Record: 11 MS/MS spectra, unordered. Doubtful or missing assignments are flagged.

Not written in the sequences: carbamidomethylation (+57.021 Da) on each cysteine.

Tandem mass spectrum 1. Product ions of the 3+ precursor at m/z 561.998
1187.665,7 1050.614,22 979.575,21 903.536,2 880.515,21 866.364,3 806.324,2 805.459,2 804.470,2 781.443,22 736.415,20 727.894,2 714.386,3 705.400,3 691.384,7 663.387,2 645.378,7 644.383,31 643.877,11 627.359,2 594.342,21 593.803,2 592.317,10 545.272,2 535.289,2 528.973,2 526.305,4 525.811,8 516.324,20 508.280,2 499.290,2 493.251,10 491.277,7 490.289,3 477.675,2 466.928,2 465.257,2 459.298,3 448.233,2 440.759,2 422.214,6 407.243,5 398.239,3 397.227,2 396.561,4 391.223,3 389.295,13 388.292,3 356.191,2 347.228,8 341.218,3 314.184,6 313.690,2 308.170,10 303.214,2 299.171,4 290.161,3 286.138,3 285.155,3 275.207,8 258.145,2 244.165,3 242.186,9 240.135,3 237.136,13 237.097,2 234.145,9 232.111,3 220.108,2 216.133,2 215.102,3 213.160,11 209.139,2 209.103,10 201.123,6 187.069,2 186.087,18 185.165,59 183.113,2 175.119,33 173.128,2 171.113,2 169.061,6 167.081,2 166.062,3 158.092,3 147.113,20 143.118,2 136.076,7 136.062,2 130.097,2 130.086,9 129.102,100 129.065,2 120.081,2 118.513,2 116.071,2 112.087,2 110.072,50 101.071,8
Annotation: y1 (175.12); y2 (303.21); y4 (459.30); y5 (516.32); y6 (644.38); y7 (781.44); y7²⁺ (391.22); y8 (880.52); y8²⁺ (440.76); y9 (979.58); y9²⁺ (490.29); y10 (1050.61); y10²⁺ (525.81); y11 (1187.67); y11²⁺ (594.34); y12²⁺ (643.88); y14²⁺ (736.42); y14³⁺ (491.28); y15³⁺ (528.97); b2 (213.16); b4 (398.24); b7 (705.40); b8 (804.47); b9 (903.54); b14²⁺ (691.38); y1-NH3 (158.09); y5-NH3 (499.29); y6-NH3 (627.36); y6-NH3²⁺ (314.18); y14-NH3²⁺ (727.89); a2 (185.17); a3 (242.19); int. IG-CO (143.12); int. IG (171.11); int. GQ (186.09); int. HA (209.10); int. VH-CO (209.14); int. VH (237.14); int. GQV (285.16); int. IGQ (299.17); int. VHA (308.17); int. GQVH (422.21); immonium Q (101.07); immonium H (110.07); immonium R-NH3 (112.09)
Assignment: VIGQVHAVVHQGGVKR (prob. 99%)
Share of listed intensity explained: 62%
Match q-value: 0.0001
Neutral mass: 1682.972 Da
Residues whose order the peaks leave open: G3-Q4, G13-V14

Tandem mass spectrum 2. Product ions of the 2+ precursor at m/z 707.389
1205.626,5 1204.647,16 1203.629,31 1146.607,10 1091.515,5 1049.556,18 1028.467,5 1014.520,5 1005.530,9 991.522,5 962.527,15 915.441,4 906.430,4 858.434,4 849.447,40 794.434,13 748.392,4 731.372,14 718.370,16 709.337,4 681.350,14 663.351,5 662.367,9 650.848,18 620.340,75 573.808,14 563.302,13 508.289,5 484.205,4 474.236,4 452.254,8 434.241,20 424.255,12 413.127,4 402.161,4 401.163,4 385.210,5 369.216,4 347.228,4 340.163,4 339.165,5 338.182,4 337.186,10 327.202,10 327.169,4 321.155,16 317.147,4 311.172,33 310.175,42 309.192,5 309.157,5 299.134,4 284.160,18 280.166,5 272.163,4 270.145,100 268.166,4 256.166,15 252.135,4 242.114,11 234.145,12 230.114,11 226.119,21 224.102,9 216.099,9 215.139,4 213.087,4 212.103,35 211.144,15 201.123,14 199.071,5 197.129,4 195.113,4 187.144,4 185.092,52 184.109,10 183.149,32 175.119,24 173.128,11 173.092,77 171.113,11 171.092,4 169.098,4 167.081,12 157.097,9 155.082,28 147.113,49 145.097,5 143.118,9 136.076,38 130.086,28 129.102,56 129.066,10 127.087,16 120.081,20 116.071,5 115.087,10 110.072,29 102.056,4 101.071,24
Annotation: y1 (147.11); y2 (310.18); y5 (620.34); y6 (748.39); y7 (849.45); y8 (962.53); y9 (1049.56); y10 (1146.61); y10²⁺ (573.81); y11 (1203.63); y12²⁺ (650.85); b2 (211.14); b3 (268.17); b5 (452.25); b8 (794.43); b10 (1005.53); y1-H2O (129.10); y1-NH3 (130.09); y6-NH3 (731.37); b5-H2O (434.24); a2 (183.15); a5 (424.26); int. GPS-H2O (224.10); int. GPS (242.11); int. PGP (252.14); int. PNV (311.17); int. PGPS (339.17); int. QPN (340.16); int. PNVY (474.24); immonium Q (101.07); immonium Y (136.08)
Assignment: LPGPSITQPNVYK (prob. 99%)
Share of listed intensity explained: 44%
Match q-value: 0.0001
Neutral mass: 1412.763 Da
Residues whose order the peaks leave open: P9-N10

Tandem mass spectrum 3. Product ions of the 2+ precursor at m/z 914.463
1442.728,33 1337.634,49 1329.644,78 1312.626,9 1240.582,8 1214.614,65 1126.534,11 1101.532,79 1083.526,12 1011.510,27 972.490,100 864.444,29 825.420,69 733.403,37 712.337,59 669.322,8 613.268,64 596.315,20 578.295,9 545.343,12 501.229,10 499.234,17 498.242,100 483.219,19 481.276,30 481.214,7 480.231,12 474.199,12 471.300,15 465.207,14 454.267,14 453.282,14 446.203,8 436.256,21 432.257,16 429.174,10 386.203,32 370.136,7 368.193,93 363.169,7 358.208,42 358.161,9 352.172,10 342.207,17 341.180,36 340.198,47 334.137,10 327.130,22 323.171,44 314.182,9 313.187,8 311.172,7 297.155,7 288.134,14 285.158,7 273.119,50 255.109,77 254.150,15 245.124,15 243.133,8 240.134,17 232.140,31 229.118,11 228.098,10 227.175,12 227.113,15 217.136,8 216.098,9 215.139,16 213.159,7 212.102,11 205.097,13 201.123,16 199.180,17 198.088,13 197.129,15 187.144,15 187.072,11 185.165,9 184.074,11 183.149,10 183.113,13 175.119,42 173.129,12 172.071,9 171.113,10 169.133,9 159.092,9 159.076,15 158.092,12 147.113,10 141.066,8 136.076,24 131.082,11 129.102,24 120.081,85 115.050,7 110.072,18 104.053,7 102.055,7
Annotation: y1 (175.12); y2 (232.14); y4 (498.24); y5 (613.27); y6 (712.34); y7 (825.42); y8 (972.49); y9 (1101.53); y10 (1214.61); y11 (1329.64); y12 (1442.73); b2 (115.05); b3 (172.07); b4 (273.12); b5 (386.20); y1-NH3 (158.09); y3-NH3 (352.17); y4-H2O (480.23); y4-NH3 (481.21); y9-H2O (1083.53); y11-NH3 (1312.63); b4-H2O (255.11); b5-H2O (368.19); b6-H2O (481.28); a4 (245.12); a5 (358.21); int. GT-CO (131.08); int. GT-H2O (141.07); int. GT (159.08); int. LV-CO (185.17); int. TL-CO (187.14); int. TL-H2O (197.13); int. GGT-H2O (198.09); int. LL-CO (199.18); int. LD-CO (201.12); int. LV (213.16); int. TL (215.14); int. GGT (216.10); int. LL (227.18); int. LD (229.12); int. LE (243.13); int. DLE (358.16); immonium E (102.06); immonium H (110.07); immonium F (120.08)
Assignment: GGGTLLDLEFLVDEHGR (prob. 99%)
Share of listed intensity explained: 63%
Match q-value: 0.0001
Neutral mass: 1826.911 Da
Residues whose order the peaks leave open: E14-H15

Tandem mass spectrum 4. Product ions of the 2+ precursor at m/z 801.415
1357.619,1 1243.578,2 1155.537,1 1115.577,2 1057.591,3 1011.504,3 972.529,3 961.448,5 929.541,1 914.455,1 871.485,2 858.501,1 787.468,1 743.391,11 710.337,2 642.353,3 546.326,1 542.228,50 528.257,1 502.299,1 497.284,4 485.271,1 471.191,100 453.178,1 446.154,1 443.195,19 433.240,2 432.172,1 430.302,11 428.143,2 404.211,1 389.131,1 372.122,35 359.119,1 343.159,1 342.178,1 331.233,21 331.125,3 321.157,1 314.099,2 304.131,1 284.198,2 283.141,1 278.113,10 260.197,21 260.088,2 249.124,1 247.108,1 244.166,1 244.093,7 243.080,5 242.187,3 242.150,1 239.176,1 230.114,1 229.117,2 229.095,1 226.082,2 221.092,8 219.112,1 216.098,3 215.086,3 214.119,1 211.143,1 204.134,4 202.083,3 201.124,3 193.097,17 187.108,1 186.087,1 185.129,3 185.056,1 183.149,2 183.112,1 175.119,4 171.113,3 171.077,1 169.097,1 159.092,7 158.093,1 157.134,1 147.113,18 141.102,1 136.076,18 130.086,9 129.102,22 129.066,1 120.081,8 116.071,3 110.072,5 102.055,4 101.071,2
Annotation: y1 (147.11); y4 (433.24); y5 (546.33); y7 (787.47); y8 (858.50); y9 (929.54); y10 (1057.59); b2 (244.09); b3 (359.12); b4 (446.15); y1-H2O (129.10); y1-NH3 (130.09); b2-H2O (226.08); b4-H2O (428.14); a2 (216.10); a3 (331.13); immonium Q (101.07); immonium E (102.06)
Assignment: NEDSVQAALQLTGQK (prob. 90%)
Share of listed intensity explained: 16%
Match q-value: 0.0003
Neutral mass: 1600.815 Da
Residues whose order the peaks leave open: N1-E2, L9-Q10, T12-Q14

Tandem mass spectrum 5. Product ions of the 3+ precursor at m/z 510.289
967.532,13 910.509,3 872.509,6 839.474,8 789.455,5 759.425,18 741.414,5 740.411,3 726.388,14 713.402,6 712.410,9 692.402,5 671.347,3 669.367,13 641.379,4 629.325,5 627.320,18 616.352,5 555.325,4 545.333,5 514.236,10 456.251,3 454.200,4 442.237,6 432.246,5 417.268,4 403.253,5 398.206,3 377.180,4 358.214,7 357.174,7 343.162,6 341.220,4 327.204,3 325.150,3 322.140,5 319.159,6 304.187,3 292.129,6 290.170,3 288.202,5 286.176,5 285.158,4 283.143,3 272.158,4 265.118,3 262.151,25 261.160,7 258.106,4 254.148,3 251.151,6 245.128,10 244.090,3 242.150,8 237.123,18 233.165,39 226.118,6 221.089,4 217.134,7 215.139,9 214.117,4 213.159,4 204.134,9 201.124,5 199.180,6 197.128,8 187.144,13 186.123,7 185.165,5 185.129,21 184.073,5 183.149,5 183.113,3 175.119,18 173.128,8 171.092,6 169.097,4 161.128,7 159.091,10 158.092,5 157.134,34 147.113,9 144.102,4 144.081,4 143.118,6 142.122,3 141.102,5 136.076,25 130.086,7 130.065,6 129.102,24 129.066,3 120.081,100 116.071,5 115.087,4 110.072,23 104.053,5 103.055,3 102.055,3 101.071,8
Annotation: y1 (175.12); y2 (262.15); y3 (377.18); y4 (514.24); y5 (627.32); y6 (726.39); y7 (839.47); y8 (910.51); y9 (967.53); b2 (185.13); y1-NH3 (158.09); y2-NH3 (245.13); a2 (157.13); int. GAL (242.15); int. YGA (292.13); int. TYG (322.14); int. GALV (341.22); immonium H (110.07); immonium Y (136.08)
Assignment: ALITYGALVLHDSR (prob. 99%)
Share of listed intensity explained: 30%
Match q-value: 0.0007
Neutral mass: 1527.845 Da
Residues whose order the peaks leave open: A1-L2, I3-Y5

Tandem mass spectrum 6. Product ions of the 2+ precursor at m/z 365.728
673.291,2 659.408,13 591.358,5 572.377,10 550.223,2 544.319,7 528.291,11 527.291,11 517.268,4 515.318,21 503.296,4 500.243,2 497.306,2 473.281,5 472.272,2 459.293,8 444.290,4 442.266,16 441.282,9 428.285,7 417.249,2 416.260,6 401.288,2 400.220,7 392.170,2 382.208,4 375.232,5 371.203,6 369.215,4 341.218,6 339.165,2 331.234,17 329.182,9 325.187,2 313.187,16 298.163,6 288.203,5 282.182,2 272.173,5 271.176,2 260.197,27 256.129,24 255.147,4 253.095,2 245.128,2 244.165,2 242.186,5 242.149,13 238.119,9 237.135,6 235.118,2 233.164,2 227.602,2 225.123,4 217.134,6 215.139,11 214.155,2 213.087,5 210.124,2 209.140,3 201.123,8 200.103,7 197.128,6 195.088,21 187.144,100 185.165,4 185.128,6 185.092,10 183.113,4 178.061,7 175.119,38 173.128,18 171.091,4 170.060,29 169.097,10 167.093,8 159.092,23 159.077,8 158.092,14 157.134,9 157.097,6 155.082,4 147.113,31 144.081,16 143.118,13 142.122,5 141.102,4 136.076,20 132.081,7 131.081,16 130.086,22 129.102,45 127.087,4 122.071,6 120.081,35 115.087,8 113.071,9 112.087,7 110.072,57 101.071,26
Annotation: y1 (147.11); y2 (260.20); y3 (331.23); y4 (459.29); y5 (572.38); y6 (659.41); b2 (159.08); b4 (400.22); y1-H2O (129.10); y1-NH3 (130.09); y2-H2O (242.19); y4-H2O (441.28); y4-NH3 (442.27); b4-H2O (382.21); a2 (131.08); a3 (244.17); immonium Q (101.07)
Assignment: ASIQALK (prob. 99%)
Share of listed intensity explained: 25%
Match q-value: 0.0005
Neutral mass: 729.441 Da
Residues whose order the peaks leave open: none

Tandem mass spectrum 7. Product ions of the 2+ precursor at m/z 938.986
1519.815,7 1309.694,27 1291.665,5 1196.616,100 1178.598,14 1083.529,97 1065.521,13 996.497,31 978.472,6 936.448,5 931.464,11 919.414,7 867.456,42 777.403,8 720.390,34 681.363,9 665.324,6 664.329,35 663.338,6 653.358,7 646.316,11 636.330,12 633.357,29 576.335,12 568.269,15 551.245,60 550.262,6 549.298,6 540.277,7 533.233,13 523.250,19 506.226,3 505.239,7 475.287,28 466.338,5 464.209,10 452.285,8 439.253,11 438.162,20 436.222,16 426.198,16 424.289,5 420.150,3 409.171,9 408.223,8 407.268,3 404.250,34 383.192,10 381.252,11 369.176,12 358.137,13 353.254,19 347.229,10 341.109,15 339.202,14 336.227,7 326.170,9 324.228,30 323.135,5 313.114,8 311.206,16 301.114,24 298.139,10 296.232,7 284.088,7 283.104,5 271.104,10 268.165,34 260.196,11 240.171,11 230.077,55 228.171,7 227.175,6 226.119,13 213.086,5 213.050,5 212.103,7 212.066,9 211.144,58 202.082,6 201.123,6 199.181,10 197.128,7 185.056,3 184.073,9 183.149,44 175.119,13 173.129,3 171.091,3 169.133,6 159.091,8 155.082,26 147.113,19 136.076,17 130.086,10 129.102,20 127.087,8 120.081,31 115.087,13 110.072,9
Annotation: y1 (147.11); y2 (260.20); y3 (347.23); y4 (404.25); y5 (475.29); y6 (576.34); y7 (633.36); y8 (720.39); y9 (867.46); y10 (996.50); y11 (1083.53); y12 (1196.62); y13 (1309.69); b2 (230.08); b3 (301.11); b4 (358.14); b6 (568.27); b7 (681.36); y1-H2O (129.10); y1-NH3 (130.09); y11-H2O (1065.52); y12-H2O (1178.60); b2-H2O (212.07); b2-NH3 (213.05); b3-H2O (283.10); b3-NH3 (284.09); b4-NH3 (341.11); b5-NH3 (438.16); b6-H2O (550.26); b6-NH3 (551.25); b7-H2O (663.34); b7-NH3 (664.33); a2 (202.08); a6 (540.28); a7 (653.36); int. GP-CO (127.09); int. GP (155.08); int. LS-CO (173.13); int. PL-CO (183.15); int. LI-CO (199.18); int. LS (201.12); int. PL (211.14); int. AGP (226.12); int. LI (227.18); int. GPL (268.17); int. PLI (324.23); int. AGPL (339.20); int. GPLI (381.25); immonium F (120.08)
Assignment: DNAGPLILSEFSGTAGSLK (prob. 98%)
Share of listed intensity explained: 71%
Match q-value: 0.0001
Neutral mass: 1875.957 Da
Residues whose order the peaks leave open: D1-N2, P5-L6

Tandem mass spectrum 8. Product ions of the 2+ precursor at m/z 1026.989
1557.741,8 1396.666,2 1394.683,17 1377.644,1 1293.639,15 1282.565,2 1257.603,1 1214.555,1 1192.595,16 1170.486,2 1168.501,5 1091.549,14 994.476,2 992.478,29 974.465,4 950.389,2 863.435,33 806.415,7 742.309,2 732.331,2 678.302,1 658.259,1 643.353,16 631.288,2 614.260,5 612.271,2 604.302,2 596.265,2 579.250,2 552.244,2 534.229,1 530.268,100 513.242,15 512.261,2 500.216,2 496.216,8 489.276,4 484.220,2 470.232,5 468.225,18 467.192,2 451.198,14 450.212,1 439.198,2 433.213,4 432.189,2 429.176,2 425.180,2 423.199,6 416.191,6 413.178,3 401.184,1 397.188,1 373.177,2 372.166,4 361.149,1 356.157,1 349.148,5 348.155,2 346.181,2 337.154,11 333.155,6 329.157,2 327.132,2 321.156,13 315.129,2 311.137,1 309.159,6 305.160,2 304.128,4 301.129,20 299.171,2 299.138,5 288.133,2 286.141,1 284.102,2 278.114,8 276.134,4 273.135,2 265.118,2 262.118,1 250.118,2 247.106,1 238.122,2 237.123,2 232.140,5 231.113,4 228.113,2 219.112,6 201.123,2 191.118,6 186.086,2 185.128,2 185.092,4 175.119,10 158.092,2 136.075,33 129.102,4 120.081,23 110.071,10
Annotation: y1 (175.12); y2 (232.14); y3 (346.18); y4 (433.21); y5 (530.27); y6 (643.35); y7 (806.42); y8 (863.44); y9 (992.48); y10 (1091.55); y11 (1192.60); y12 (1293.64); y13 (1394.68); y14 (1557.74); b2 (219.11); b3 (276.13); b4 (333.16); b5 (496.22); y1-NH3 (158.09); y3-NH3 (329.16); y4-NH3 (416.19); y5-H2O (512.26); y5-NH3 (513.24); y9-H2O (974.47); b7-H2O (742.31); a2 (191.12); a4 (305.16); a5 (468.23); int. PS (185.09); int. AGG (186.09); int. TV (201.12); int. YT-CO (237.12); int. YT-H2O (247.11); int. YT (265.12); int. GGY (278.11); int. VEG (286.14); int. YY-CO (299.14); int. YY (327.13); int. AGGY (349.15); int. PSNG (356.16); immonium F (120.08); immonium Y (136.08)
Assignment: FAGGYYTTTVEGYIPSNGR (prob. 99%)
Share of listed intensity explained: 70%
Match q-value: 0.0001
Neutral mass: 2051.963 Da
Residues whose order the peaks leave open: F1-A2

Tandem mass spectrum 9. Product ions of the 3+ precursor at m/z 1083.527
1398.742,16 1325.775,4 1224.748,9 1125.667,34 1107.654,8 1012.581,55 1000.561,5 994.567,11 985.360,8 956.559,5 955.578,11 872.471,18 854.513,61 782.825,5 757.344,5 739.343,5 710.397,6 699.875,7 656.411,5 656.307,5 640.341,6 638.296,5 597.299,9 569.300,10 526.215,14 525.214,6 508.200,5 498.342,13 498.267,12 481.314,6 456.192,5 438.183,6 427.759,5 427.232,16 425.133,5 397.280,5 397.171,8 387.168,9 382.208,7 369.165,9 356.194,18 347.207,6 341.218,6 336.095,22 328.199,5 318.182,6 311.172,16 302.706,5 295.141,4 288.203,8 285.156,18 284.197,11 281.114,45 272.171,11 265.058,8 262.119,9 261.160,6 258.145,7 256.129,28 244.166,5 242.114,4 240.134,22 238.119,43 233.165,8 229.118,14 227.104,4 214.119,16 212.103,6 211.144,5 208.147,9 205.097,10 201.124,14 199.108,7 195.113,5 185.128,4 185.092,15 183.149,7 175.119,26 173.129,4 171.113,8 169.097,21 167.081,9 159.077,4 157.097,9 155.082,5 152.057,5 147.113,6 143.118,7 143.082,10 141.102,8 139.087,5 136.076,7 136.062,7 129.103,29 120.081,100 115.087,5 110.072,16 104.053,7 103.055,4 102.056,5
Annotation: y1 (175.12); y2 (288.20); y4 (498.34); y6 (656.41); y8 (854.51); y8²⁺ (427.76); y10 (1012.58); y11 (1125.67); y12 (1224.75); y13 (1325.78); b2 (185.09); b3 (256.13); b4 (387.17); y4-NH3 (481.31); y10-H2O (994.57); y11-H2O (1107.65); y17-NH3²⁺ (872.47); b2-H2O (167.08); b3-H2O (238.12); b4-H2O (369.17); b5-H2O (456.19); b7-H2O (656.31); a2 (157.10); int. PA-CO (141.10); int. IG-CO (143.12); int. PG (155.08); int. GT (159.08); int. PA (169.10); int. IG (171.11); int. SL-CO (173.13); int. PI-CO (183.15); int. TP (199.11); int. SL (201.12); int. PI (211.14); int. PGS (242.11); int. S(+79.97)P (265.06); immonium M (104.05); immonium H (110.07); immonium F (120.08)
Assignment: SPAMSSLTPAHS(+79.97)PGSFSNSTVIGTPTSAPILR (prob. 40%) / SPAMSSLT(+79.97)PAHSPGSFSNSTVIGTPTSAPILR (prob. 25%) / SPAMSSLTPAHSPGSFS(+79.97)NSTVIGTPTSAPILR (prob. 5%)
Positional isomers that this scan does not fully resolve.
Neutral mass: 3247.559 Da

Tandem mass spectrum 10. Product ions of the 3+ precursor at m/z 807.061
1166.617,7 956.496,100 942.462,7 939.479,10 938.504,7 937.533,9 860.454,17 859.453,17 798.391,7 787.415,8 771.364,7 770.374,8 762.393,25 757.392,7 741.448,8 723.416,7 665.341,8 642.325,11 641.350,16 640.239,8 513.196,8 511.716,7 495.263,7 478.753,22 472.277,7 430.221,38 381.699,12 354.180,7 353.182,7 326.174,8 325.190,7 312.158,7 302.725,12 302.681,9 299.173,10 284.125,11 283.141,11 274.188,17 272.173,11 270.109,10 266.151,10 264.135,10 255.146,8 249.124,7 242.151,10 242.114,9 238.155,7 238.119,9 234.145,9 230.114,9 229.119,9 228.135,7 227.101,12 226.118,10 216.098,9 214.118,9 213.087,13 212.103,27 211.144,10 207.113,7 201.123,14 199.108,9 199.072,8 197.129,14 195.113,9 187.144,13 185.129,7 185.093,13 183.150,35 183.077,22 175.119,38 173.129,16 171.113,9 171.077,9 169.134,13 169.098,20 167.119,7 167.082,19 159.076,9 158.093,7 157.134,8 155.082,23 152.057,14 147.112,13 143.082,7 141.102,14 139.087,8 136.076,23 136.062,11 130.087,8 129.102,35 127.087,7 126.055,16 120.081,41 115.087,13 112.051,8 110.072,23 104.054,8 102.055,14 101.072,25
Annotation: y1 (175.12); y6 (665.34); y7 (762.39); y7²⁺ (381.70); y8 (859.45); y8²⁺ (430.22); y9 (956.50); y9²⁺ (478.75); y11 (1166.62); b5 (640.24); y1-NH3 (158.09); y9-NH3 (939.48); b7-H3PO4 (770.37); b9-H3PO4 (942.46); a2 (249.12); int. NPL (325.19); int. PPSA (353.18); immonium E (102.06); immonium F (120.08); y8 iso1 (860.45)
Assignment: FES(+79.97)PVVETAVNPLPPPSANAFR (prob. 85%)
Share of listed intensity explained: 30%
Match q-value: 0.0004
Neutral mass: 2418.161 Da
Residues whose order the peaks leave open: F1-V5, V6-N11, P12-L13, S17-F21

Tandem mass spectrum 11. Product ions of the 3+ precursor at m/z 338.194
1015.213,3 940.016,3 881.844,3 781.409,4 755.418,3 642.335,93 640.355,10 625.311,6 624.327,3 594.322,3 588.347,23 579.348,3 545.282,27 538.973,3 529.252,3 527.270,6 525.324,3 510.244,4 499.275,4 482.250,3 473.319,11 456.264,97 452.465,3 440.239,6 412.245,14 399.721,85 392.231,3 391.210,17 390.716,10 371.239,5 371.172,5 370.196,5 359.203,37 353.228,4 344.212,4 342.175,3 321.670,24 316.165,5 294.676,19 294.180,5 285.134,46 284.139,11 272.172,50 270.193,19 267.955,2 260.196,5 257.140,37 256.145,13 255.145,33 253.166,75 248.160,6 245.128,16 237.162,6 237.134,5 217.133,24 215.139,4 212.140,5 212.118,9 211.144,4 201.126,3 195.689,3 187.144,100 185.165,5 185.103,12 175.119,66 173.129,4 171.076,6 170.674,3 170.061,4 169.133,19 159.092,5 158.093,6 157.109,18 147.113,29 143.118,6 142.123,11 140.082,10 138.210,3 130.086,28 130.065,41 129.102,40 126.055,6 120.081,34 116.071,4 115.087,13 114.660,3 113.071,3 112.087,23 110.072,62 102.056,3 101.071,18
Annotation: y1 (175.12); y2 (272.17); y3 (359.20); y4 (545.28); y5 (642.34); y5²⁺ (321.67); y6²⁺ (399.72); y7²⁺ (456.26); b2 (215.14); b3 (371.24); y1-H2O (157.11); y1-NH3 (158.09); y2-NH3 (255.15); y3-NH3 (342.18); y4-H2O (527.27); y5-H2O (624.33); y5-NH3 (625.31); y6-NH3 (781.41); y6-H2O²⁺ (390.72); y6-NH3²⁺ (391.21); b3-H2O (353.23); a2 (187.14); int. PW-CO (256.15); int. IR (270.19); int. PW (284.14); int. PWS (371.17); int. RPW (440.24); immonium R-NH3 (112.09); immonium W (159.09)
Assignment: TIRPWSPR (prob. 99%)
Share of listed intensity explained: 51%
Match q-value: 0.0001
Neutral mass: 1011.560 Da
Residues whose order the peaks leave open: none

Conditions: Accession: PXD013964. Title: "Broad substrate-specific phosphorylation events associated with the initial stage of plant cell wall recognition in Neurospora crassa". The specimen is from Neurospora crassa. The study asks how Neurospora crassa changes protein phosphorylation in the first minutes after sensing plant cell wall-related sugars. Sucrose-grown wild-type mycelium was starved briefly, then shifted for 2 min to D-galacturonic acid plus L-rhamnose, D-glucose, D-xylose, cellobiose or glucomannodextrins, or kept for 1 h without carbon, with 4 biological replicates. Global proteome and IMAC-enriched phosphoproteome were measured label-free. The digest was prepared with trypsin. Which instrument? Q Exactive.